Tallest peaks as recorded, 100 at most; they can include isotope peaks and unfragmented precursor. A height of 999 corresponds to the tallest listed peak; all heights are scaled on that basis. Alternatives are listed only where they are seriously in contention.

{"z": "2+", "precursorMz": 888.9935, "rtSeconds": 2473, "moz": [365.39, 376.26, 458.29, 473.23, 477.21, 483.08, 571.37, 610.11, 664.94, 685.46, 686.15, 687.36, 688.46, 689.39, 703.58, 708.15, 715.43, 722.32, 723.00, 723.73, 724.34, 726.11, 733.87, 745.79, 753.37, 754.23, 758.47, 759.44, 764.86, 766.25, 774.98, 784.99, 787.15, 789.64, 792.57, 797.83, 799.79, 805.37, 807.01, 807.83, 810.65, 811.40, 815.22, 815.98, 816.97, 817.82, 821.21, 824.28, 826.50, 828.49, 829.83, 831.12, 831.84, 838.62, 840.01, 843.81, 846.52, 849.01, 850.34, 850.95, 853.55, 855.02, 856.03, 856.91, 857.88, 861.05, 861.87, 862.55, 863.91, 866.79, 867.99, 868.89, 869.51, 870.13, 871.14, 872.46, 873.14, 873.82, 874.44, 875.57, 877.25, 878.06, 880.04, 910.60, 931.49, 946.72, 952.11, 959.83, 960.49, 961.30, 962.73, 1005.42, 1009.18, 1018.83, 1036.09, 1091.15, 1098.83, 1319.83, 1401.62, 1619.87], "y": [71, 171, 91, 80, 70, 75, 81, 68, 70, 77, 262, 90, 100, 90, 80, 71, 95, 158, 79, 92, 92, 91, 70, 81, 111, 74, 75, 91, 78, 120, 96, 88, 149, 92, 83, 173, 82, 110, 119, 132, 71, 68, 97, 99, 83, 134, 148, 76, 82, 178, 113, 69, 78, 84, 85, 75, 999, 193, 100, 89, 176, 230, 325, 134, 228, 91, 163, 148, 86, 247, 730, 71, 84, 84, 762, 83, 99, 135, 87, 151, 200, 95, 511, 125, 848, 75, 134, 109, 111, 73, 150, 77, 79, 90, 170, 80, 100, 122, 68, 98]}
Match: (+229.16)-LDSK(+42.01)TDPASNTK(+229.16)
Assignment confidence: 95%
Lower-ranked matches: nothing close
PTMs: a TMT 6/10/11-plex tag on the N-terminus, acetylation on K4 and a TMT 6/10/11-plex tag on K12; Formula: C70[13C]8H131N17[15N]2O27; Calculated mass: 1775.9671 Da; Mass error: +3.0 ppm; Intensity explained: 22%; Cleavages seen: 5 of 11; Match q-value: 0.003; Organism: Homo sapiens; Measured neutral mass: 1775.972 Da; Stretches of unproven order: L1-D2, S3-K4, T5-D6, P7-N10
Peaks accounted for: 376.26 = y(1) | 477.21 = y(2) | 846.52 = y(6) | 1319.83 = y(10) | 458.29 = b(2) | 715.43 = b(4) | 931.49 = b(6) | 1401.62 = b(11) | 828.49 = y(6)-H2O | 880.04 = precursor-H2O++

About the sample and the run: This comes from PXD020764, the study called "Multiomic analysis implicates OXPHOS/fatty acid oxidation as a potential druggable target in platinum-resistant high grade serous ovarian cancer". Source species: Homo sapiens. Sample details: material: cells; health: high grade serous ovarian cancer; extract: acetyl-lysine peptide enrichment (acetylome); multiplexed conditions: cell line pairs (platinum-sensitive and resistant), carboplatin 8 h, 24 h or vehicle, plus bridge channel. The peptides result from digestion with trypsin. Spectra from Orbitrap Fusion, fragmentation method CID. Low-resolution MS/MS; allow 0.5 m/z on fragment masses.